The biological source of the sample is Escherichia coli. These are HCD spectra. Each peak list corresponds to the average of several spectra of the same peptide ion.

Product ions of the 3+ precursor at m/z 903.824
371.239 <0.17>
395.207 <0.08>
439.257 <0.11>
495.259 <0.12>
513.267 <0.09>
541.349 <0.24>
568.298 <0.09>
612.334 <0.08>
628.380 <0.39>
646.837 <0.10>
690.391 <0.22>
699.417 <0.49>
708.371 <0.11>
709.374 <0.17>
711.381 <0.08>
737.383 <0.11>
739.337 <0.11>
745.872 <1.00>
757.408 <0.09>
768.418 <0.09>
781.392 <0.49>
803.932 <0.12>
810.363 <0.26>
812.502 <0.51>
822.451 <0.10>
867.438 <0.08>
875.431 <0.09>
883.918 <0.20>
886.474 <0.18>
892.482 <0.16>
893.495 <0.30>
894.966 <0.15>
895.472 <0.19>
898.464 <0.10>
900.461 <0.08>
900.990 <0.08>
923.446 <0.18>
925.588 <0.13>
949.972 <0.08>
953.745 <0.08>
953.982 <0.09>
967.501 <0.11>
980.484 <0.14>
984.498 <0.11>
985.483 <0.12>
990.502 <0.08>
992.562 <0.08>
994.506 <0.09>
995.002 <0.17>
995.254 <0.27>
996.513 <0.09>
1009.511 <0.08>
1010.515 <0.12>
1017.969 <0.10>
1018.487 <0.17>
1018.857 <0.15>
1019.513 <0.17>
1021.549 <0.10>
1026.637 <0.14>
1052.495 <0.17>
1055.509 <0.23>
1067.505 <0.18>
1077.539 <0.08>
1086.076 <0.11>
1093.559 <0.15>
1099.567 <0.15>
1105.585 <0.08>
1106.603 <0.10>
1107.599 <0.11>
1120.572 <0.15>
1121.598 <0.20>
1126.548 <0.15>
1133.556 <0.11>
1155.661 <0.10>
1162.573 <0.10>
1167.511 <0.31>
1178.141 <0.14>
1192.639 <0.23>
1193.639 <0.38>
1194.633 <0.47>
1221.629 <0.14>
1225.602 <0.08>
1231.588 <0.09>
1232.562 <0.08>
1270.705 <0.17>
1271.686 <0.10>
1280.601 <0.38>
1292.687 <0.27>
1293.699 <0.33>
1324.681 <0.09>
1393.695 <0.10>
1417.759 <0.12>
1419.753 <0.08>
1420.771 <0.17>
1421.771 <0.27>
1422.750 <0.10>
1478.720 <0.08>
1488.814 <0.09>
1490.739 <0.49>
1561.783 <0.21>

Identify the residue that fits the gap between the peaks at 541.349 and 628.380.
Taking the difference yields 87.031, in agreement with serine (S), residue mass 87.032.

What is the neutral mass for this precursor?
That works out to 2708.450 Da: (m/z − 1.00728) × 3.

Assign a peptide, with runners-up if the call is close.
LNHTVTADQLKAFDETILASGIVPR 99%

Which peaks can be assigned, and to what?
371.24 (y3) | 541.35 (y5) | 628.38 (y6) | 699.42 (y7) | 812.50 (y8) | 925.59 (y9) | 1026.64 (y10) | 1155.66 (y11) | 1270.71 (y12) | 1417.76 (y13) | 709.37 (y13++) | 1488.81 (y14) | 737.38 (b7) | 980.48 (b9) | 1093.56 (b10) | 1221.63 (b11) | 1292.69 (b12) | 646.84 (b12++) | 1421.77 (b13-H2O) | 1422.75 (b13-NH3) | 711.38 (b13-H2O++) | 883.92 (b16-H2O++) | 1293.70 (b12 isotope)

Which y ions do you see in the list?
y3, y5, y6, y7, y8, y9, y10, y11, y12, y13 and y14.